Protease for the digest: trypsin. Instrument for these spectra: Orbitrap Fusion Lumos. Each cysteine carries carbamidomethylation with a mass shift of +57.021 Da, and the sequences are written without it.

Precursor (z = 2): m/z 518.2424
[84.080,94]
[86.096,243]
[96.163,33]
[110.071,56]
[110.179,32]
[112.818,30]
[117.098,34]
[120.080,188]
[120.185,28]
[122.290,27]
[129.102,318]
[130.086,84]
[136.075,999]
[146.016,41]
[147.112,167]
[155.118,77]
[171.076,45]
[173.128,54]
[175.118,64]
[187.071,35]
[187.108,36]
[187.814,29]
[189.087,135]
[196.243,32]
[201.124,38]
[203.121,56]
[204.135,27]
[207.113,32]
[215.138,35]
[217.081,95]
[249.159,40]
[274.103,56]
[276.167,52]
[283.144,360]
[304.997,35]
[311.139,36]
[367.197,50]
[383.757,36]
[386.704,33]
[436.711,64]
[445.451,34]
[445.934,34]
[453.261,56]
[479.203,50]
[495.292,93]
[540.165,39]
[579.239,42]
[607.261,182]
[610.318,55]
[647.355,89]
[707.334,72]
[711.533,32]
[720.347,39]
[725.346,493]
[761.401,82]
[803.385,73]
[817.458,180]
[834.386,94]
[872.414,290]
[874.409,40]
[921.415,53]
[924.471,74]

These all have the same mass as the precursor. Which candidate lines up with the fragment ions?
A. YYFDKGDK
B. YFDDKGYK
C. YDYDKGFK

Final answer: B, YFDDKGYK. Looking at matched b and y ions, we get 3 for A, 8 for B and 3 for C.

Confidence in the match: 99%
Interpreted peaks:
147.112 y1
367.197 y3
495.292 y4
610.318 y5
725.346 y6
872.414 y7
436.711 y7²⁺
311.139 b2
129.102 y1-H2O
130.086 y1-NH3
707.334 y6-H2O
283.144 a2
84.080 immonium K-NH3
120.080 immonium F
136.075 immonium Y